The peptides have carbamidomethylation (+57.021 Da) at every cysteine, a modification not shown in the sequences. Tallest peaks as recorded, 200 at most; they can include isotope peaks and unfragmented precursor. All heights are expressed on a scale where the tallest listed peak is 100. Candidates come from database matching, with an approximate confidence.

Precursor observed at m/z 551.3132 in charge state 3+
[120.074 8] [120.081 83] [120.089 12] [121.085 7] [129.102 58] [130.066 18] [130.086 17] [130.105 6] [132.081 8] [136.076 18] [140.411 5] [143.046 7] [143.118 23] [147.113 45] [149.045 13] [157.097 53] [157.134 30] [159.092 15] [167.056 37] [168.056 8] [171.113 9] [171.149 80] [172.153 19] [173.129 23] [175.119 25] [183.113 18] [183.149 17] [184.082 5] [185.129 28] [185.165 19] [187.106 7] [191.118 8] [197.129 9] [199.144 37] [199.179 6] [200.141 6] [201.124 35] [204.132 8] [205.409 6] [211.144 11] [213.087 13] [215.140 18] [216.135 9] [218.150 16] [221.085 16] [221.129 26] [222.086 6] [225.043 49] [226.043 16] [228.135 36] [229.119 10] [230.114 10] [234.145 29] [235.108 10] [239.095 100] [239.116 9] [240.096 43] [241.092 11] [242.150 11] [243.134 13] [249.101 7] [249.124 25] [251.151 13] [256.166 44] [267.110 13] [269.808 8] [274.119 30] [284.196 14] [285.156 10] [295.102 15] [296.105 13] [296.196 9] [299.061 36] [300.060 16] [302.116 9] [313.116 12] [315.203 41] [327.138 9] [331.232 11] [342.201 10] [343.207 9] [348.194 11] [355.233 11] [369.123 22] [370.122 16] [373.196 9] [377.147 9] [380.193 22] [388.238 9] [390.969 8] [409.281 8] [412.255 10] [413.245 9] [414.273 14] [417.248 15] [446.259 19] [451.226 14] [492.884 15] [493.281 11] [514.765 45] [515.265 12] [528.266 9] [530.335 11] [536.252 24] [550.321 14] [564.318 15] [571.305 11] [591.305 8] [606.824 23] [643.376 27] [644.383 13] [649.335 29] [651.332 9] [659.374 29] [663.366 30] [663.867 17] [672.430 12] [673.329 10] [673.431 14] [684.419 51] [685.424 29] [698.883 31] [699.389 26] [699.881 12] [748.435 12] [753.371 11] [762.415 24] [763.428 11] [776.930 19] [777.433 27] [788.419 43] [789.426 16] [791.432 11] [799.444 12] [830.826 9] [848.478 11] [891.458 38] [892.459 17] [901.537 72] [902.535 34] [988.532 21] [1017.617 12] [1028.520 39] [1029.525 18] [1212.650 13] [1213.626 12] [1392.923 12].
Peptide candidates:
1. VGVAIALHEIIGNMSK	firm
Theoretical neutral mass: 1650.9127 Da | Mass error: +3.1 ppm | Matched intensity: 28% | Cleavages seen: 13 of 15 | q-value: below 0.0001 | Measured neutral mass: 1650.918 Da | Order not fixed by the main ion series: G12-M14
Assigned peaks: 129.102 -> a2, 130.086 -> y1-NH3, 130.105 -> a2 M+1, 147.113 -> y1, 157.097 -> b2, 216.135 -> y2-H2O, 228.135 -> int GVA, 234.145 -> y2, 256.166 -> b3, 284.196 -> int VAI, 285.156 -> int IGN, 355.233 -> int VAIA, 373.196 -> y7-NH3++, 380.193 -> int LHE, 493.281 -> int LHEI, 514.765 -> y9++, 515.265 -> y9++ M+1, 536.252 -> y5, 571.305 -> y10++, 606.824 -> y11++, 649.335 -> y6, 663.366 -> y12++, 663.867 -> y12++ M+1, 698.883 -> y13++, 699.389 -> y13++ M+1, 762.415 -> y7, 776.930 -> y15++, 777.433 -> y15++ M+1, 891.458 -> y8, 892.459 -> y8 M+1, 1028.520 -> y9, 1029.525 -> y9 M+1, 1212.650 -> y11
Probable co-eluting peptide: TFVALFNDVTQVPAK (3+), giving 218.150 -> y2, 249.124 -> b2, 315.203 -> y3, 348.194 -> b3, 414.273 -> y4, 643.376 -> y6

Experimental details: Enzyme used for proteolysis: trypsin. Fragmentation technique: HCD.